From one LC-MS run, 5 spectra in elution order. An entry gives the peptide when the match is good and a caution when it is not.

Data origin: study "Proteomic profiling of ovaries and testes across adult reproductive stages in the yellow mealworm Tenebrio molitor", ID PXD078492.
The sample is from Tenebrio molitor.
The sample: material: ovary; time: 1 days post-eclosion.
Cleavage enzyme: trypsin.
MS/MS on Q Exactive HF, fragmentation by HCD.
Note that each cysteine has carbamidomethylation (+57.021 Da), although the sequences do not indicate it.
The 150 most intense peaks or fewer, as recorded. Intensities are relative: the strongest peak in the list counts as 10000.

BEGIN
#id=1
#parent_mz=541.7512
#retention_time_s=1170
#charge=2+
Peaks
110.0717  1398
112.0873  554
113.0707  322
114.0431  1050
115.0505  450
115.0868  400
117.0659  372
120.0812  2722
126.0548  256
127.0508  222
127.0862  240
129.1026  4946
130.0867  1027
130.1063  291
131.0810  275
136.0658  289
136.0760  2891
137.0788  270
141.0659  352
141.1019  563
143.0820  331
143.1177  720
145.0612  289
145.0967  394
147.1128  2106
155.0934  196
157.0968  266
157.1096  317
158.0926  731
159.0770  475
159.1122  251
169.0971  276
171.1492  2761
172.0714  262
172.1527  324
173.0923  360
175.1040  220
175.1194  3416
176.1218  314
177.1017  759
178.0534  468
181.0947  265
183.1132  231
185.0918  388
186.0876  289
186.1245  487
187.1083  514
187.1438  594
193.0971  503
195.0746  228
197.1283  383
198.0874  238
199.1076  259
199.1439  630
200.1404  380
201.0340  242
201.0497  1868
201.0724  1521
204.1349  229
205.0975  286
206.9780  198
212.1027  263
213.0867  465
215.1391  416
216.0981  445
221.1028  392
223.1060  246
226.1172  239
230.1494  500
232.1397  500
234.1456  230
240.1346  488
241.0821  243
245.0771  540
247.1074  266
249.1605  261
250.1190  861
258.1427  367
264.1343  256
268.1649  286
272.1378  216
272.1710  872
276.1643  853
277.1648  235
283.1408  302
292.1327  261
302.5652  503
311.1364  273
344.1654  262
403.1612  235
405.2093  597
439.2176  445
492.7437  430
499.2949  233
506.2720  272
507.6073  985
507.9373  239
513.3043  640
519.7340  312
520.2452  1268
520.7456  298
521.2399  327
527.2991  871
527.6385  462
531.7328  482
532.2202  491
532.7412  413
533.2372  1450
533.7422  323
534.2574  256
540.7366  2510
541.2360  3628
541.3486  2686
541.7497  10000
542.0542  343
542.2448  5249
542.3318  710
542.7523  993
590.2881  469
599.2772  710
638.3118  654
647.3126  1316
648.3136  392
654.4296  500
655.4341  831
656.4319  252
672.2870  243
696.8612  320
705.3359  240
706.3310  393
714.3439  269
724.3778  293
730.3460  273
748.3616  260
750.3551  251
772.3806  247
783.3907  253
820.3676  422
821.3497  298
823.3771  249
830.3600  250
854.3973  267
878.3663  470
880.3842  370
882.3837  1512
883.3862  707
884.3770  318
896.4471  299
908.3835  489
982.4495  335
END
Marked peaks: -
Candidate: unassigned
Precursor neutral mass: 1081.488 Da

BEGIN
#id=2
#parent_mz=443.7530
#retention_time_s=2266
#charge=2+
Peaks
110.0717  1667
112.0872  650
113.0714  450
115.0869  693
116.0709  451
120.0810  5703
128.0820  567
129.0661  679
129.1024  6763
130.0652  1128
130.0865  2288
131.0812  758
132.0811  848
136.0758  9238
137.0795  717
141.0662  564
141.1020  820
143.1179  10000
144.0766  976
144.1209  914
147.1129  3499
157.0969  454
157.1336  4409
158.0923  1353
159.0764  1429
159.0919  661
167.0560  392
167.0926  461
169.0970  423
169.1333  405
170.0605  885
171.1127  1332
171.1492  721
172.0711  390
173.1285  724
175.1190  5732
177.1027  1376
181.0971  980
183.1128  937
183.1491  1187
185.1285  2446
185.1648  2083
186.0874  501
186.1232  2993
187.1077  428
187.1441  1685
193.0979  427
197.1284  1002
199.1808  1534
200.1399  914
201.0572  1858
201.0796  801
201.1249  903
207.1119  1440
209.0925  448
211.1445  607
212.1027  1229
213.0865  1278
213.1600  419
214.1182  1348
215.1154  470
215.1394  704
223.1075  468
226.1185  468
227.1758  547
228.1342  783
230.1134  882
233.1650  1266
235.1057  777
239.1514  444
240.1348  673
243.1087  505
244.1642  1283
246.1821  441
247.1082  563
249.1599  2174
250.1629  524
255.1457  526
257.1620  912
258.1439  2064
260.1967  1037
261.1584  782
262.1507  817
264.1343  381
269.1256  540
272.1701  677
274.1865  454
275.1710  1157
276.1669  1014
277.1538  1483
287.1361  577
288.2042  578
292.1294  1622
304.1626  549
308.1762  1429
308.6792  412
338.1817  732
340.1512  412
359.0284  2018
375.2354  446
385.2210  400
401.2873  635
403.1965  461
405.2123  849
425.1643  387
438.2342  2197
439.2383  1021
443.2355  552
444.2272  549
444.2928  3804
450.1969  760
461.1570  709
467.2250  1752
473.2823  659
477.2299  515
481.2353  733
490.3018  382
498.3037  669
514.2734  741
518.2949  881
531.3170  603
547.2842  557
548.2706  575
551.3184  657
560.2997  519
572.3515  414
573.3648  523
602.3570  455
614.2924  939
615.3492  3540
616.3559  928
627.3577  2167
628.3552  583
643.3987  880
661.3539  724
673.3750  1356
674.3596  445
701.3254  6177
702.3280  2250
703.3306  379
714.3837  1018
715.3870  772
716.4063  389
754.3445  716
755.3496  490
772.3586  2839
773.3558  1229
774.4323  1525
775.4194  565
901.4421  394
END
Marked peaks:
mz,ion
175.1190,y1
276.1669,y2
405.2123,y3
518.2949,y4
615.3492,y5
308.1762,y5²⁺
159.0764,b2
158.0923,y1-NH3
141.0662,b2-H2O
131.0812,a2
244.1642,a3
112.0872,Imm-R-NH3
308.6792,y5²⁺+i
616.3559,y5+i
Candidate: SALPIETR, 90%
Chemical formula: C38H67N11O13
Mass error: -0.6 ppm
Cleavages seen: 6 of 7
Precursor neutral mass: 885.491 Da
Order taken from the database: S1-A2

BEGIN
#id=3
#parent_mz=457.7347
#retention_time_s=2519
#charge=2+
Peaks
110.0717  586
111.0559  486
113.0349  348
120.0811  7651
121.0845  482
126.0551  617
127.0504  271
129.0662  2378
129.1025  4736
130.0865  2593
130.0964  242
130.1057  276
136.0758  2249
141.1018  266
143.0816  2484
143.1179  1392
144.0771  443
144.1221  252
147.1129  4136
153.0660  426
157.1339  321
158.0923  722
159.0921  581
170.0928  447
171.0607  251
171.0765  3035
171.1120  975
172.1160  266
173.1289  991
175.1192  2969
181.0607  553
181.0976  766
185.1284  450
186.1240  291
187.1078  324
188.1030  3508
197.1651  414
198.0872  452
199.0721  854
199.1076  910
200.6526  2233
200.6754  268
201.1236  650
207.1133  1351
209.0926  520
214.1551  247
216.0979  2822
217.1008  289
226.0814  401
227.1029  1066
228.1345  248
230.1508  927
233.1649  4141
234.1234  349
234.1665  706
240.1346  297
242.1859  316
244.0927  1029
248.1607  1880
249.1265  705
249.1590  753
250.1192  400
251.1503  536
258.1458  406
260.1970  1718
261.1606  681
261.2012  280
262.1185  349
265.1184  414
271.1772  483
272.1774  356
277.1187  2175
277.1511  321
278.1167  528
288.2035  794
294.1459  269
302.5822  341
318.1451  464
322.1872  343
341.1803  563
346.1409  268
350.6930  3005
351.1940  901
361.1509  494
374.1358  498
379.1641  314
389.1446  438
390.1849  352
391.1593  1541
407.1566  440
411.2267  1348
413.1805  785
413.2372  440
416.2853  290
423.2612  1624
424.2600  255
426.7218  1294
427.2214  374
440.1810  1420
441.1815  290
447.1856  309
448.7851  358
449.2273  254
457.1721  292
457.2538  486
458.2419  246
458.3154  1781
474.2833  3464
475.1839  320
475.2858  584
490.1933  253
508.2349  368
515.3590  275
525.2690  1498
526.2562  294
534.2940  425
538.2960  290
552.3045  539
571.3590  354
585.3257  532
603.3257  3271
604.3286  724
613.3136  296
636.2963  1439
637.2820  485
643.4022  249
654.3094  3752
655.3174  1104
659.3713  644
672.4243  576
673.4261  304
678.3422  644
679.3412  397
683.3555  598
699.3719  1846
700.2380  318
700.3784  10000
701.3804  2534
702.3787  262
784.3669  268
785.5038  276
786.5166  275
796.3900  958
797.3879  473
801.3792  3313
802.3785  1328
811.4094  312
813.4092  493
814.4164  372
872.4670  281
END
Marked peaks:
mz,ion
147.1129,y1
248.1607,y2
411.2267,y3
525.2690,y4
654.3094,y5
801.3792,y6
261.1606,b2
129.1025,y1-H2O
130.0865,y1-NH3
230.1508,y2-H2O
508.2349,y4-NH3
636.2963,y5-H2O
637.2820,y5-NH3
233.1649,a2
449.2273,parent-NH3²⁺
361.1509,int NYT-H2O
379.1641,int NYT
389.1446,int ENY-H2O
391.1593,int FEN
407.1566,int ENY
120.0811,Imm-F
136.0758,Imm-Y
121.0845,Imm-F+i
130.1057,y1-H2O+i
234.1665,a2+i
655.3174,y5+i
802.3785,y6+i
Candidate: LFENYTK, 95%
Chemical formula: C43H63N9O13
Mass error: +0.3 ppm
Cleavages seen: 6 of 6
Precursor neutral mass: 913.455 Da
Order taken from the database: none

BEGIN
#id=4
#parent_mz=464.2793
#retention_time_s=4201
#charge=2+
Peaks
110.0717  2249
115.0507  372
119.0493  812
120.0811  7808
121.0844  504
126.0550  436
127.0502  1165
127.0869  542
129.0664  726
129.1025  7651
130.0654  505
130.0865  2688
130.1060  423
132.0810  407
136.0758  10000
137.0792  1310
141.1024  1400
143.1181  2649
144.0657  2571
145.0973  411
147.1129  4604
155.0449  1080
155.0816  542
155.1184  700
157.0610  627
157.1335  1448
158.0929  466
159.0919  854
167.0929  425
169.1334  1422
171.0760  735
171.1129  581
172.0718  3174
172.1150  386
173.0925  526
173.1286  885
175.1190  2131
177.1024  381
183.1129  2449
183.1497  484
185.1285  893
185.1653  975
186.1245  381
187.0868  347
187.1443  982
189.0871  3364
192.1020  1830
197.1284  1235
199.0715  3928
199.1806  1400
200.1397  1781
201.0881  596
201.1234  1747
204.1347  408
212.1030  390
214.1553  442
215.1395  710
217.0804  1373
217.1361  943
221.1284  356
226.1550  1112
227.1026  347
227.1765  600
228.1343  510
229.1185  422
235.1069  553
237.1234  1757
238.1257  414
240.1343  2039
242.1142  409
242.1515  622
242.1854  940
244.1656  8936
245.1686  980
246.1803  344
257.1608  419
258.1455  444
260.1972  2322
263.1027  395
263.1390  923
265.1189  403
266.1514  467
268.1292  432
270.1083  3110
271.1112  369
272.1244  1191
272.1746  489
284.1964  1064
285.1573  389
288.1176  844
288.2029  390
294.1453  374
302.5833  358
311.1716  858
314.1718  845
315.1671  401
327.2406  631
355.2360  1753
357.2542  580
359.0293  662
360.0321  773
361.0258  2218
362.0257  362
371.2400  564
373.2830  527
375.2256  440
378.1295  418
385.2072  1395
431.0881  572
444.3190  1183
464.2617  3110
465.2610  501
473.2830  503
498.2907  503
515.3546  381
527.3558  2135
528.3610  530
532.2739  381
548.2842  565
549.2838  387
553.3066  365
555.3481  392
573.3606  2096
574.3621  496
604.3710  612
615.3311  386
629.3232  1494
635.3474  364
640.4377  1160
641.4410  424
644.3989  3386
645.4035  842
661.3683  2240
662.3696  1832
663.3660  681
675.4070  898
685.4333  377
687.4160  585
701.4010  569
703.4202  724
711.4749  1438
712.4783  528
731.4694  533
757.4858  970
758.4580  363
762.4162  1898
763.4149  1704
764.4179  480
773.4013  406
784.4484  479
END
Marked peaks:
mz,ion
147.1129,y1
244.1656,y2
357.2542,y3
527.3558,y5
640.4377,y6
711.4749,y7
217.0804,b2
288.1176,b3
129.1025,y1-H2O
130.0865,y1-NH3
226.1550,y2-H2O
199.0715,b2-H2O
270.1083,b3-H2O
189.0871,a2
242.1515,int AIG
284.1964,int IGL
355.2360,int AIGL
130.1060,y1-H2O+i
245.1686,y2+i
271.1112,b3-H2O+i
528.3610,y5+i
641.4410,y6+i
712.4783,y7+i
Candidate: DTAIGLIPK, 85%
Chemical formula: C42H74N10O13
Mass error: +0.4 ppm
Cleavages seen: 6 of 8
Precursor neutral mass: 926.544 Da
Order taken from the database: D1-T2, G5-L6

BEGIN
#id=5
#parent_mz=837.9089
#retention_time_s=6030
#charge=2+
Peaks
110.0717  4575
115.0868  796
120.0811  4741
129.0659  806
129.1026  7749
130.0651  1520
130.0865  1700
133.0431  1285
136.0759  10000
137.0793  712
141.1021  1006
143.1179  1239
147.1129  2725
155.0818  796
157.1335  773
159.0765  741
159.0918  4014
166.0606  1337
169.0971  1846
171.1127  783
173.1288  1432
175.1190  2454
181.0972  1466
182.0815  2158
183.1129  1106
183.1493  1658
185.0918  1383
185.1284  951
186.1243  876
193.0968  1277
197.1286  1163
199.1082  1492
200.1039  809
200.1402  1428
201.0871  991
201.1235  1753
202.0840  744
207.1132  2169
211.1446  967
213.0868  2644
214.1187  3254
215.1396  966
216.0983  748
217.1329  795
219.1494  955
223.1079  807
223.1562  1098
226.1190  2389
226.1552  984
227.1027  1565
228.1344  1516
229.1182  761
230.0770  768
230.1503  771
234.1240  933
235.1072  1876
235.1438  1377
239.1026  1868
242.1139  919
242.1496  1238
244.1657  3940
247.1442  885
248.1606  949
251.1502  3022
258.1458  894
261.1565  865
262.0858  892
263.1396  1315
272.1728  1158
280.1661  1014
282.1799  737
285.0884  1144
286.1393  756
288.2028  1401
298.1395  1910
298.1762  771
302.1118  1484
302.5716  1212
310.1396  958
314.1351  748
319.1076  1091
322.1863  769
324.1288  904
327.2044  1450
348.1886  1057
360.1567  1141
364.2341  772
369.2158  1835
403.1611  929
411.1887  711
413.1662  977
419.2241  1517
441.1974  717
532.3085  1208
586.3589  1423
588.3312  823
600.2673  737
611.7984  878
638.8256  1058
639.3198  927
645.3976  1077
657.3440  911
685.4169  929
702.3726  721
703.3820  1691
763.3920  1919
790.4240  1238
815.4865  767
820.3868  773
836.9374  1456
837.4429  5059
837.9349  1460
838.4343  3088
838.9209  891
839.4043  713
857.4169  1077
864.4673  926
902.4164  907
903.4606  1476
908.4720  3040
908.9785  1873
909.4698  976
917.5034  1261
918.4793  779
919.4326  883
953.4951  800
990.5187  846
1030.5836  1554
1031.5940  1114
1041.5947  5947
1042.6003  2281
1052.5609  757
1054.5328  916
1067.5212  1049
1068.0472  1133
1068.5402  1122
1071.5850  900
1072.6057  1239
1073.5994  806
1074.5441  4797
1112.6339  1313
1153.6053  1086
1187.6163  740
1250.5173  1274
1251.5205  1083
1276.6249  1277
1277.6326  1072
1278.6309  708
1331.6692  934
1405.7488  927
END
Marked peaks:
mz,ion
147.1129,y1
261.1565,y3
348.1886,y4
419.2241,y5
532.3085,y6
645.3976,y7
1041.5947,y11
1112.6339,y12
302.1118,b2
403.1611,b3
129.1026,y1-H2O
130.0865,y1-NH3
186.1243,y2-H2O
133.0431,Imm-C(cam)
159.0918,Imm-W
1042.6003,y11+i
Candidate: WDTCAPEAVLLASGGK, 90%
Chemical formula: C73H115N19O24S
Mass error: -3.0 ppm
Cleavages seen: 10 of 15
Precursor neutral mass: 1673.803 Da
Order taken from the database: W1-D2, P6-V9